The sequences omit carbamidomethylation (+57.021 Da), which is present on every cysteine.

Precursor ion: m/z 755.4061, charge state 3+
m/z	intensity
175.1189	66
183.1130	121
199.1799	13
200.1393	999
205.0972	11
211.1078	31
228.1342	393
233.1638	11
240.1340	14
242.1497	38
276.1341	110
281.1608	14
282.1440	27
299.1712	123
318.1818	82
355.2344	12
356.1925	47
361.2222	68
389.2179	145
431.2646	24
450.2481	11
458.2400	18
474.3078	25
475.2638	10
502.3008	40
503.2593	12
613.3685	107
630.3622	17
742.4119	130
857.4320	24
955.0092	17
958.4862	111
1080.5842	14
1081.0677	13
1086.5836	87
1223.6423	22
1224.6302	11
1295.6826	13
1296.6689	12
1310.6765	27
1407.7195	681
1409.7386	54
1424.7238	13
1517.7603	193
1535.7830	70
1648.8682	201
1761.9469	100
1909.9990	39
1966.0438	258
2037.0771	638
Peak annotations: 175.1189 -> y1 +R | 613.3685 -> y5 | 742.4119 -> y6 +E | 857.4320 -> y7 +D | 958.4862 -> y8 +T | 1086.5836 -> y9 +K | 1223.6423 -> y10 +H | 1310.6765 -> y11 +S | 1407.7195 -> y12 +P | 1535.7830 -> y13 +Q | 1648.8682 -> y14 +I | 1761.9469 -> y15 +I | 955.0092 -> y16^2 +F | 1966.0438 -> y17 +G | 2037.0771 -> y18 +A | 228.1342 -> b2 +NI | 299.1712 -> b3 +A | 356.1925 -> b4 +G | 503.2593 -> b5 +F | 1517.7603 -> y13-H2O | 211.1078 -> b2-NH3 | 281.1608 -> b3-H2O | 282.1440 -> b3-NH3 | 200.1393 -> a2 | 475.2638 -> a5 | 205.0972 -> GF internal | 242.1497 -> IQ internal | 276.1341 -> AGF internal | 318.1818 -> GFI internal | 355.2344 -> IIQ internal | 389.2179 -> IAGF internal | 431.2646 -> GFII internal | 450.2481 -> PSHK internal | 502.3008 -> FIIQ internal
Candidate peptides: {"NIAGFIIQPSHKTDEPVLER": 0.99}
Chemical formula: C101H162N28O31
Theoretical neutral mass: 2263.1961 Da
Intensity explained: 91%
Bonds covered: 15 of 19
Protein: 7-carboxy-7-deazaguanine synthase (queE, A0A060HQZ9)
Position in protein: 203-222
Precursor neutral mass: 2263.196 Da
Residues whose order the peaks leave open: N1-I2, P16-E19

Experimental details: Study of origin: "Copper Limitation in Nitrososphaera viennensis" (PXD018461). The sample analysed here came from Nitrososphaera viennensis EN76. The proteins underwent trypsin digestion. The instrument in this experiment was Q Exactive Plus. The software merged each recognised isotope cluster into one peak at charge 1.